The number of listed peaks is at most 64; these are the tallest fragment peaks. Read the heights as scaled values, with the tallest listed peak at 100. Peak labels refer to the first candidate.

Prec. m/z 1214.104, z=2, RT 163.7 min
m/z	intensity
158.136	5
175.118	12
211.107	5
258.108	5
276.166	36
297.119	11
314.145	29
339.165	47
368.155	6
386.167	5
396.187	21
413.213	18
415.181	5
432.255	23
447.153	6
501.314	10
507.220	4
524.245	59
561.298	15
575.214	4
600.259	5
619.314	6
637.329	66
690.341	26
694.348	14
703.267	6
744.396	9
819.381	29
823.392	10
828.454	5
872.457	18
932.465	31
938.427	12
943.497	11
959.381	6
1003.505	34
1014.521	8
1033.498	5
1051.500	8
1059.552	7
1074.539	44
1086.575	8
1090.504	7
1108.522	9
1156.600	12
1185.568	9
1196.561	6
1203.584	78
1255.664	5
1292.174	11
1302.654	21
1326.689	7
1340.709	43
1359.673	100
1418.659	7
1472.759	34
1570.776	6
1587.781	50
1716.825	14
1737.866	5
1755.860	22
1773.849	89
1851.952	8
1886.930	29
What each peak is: 175.118 y1 +R; 276.166 y2 +T; 432.255 y4 +GV; 561.298 y5 +E; 690.341 y6 +E; 819.381 y7 +E; 932.465 y8 +L; 1003.505 y9 +A; 1074.539 y10 +A; 1203.584 y11 +E; 1302.654 y12 +V; 1359.673 y13 +G; 1472.759 y14 +L; 1587.781 y15 +D; 1716.825 y16 +E; 1773.849 y17 +G; 1886.930 y18 +L; 413.213 b4; 1737.866 b17; 1185.568 y11-H2O; 211.107 b2-NH3; 339.165 b3-NH3; 396.187 b4-NH3; 524.245 b5-NH3; 637.329 b6-NH3; 694.348 b7-NH3; 823.392 b8-NH3; 938.427 b9-NH3; 1051.500 b10-NH3; 1108.522 b11-NH3; 314.145 internal-QGQ; 415.181 internal-LGED
Proposed sequence: QVQGQLGEDLGVEAALEEEGVTR, 0.99
Chemical formula: C101H167N29O40
Calculated mass: 2426.1925 Da
Explained intensity: 77%
Bonds covered: 18 of 22
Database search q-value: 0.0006
Protein match: Glycoside hydrolase (CHLRE_03g171050v5, A0A2K3DX29)
Organism: Chlamydomonas reinhardtii
Order not fixed by the main ion series: Q1-G4, G20-V21

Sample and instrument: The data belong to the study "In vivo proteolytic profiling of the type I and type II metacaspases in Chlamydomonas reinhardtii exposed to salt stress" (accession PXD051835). Origin (species): Chlamydomonas reinhardtii. For digestion, trypsin was used. These spectra were measured on Q Exactive HF.